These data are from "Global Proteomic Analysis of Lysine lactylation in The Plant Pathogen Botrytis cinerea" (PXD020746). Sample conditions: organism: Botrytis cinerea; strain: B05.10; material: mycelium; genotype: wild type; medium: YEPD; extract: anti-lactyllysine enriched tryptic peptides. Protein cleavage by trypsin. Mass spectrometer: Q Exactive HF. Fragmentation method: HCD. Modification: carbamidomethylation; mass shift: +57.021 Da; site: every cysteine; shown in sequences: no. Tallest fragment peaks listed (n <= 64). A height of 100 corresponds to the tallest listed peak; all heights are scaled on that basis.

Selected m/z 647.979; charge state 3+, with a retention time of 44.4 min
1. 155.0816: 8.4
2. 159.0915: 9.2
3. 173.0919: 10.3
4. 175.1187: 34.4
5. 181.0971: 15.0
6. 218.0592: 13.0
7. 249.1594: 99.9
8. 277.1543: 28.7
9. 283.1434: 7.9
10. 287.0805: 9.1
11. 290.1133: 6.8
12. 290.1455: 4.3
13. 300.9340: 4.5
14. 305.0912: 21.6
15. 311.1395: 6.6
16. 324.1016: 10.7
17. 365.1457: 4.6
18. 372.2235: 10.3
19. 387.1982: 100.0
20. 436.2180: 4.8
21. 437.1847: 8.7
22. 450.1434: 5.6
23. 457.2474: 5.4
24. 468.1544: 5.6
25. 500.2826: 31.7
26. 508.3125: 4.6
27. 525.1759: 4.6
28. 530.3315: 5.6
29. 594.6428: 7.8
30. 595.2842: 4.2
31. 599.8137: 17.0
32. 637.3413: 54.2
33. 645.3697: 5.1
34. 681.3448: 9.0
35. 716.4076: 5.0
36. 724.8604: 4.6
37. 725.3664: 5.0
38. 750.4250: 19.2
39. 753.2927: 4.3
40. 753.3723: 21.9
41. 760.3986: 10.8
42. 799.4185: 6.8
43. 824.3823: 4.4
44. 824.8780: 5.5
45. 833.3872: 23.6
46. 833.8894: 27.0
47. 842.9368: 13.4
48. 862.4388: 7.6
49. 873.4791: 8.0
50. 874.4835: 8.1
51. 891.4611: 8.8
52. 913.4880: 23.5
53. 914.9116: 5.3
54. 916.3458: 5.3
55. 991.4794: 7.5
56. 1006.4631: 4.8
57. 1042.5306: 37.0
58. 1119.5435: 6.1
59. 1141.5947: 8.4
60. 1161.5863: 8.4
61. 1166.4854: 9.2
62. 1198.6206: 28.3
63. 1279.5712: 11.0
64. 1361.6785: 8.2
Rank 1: IYCGSYGVEYIHIPDR
Estimated confidence: high
Also possible: none
Mods: only the fixed ones
Elemental formula: C88H128N22O26S
Matched intensity: 73%
Cleavages seen: 15 of 15
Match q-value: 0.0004
Stretches of unproven order: none
Fragment ions:
  175.12 y1
  218.06 internal CG
  249.16 a2
  277.15 b2
  287.08 internal CGS-H2O
  290.15 y2
  305.09 internal CGS
  324.10 internal YC
  365.15 internal GSYG
  387.20 y3
  437.18 b3
  457.25 y7++
  468.15 internal YCGS
  500.28 y4
  599.81 y10++
  637.34 y5
  681.34 y11++
  724.86 y12++
  725.37 y12++ M+1
  750.43 y6
  753.37 y13++
  824.38 y14-H2O++
  824.88 y14-NH3++
  833.39 y14++
  833.89 y14++ M+1
  913.49 y7
  914.91 y15++
  1042.53 y8
  1141.59 y9
  1198.62 y10
  1361.68 y11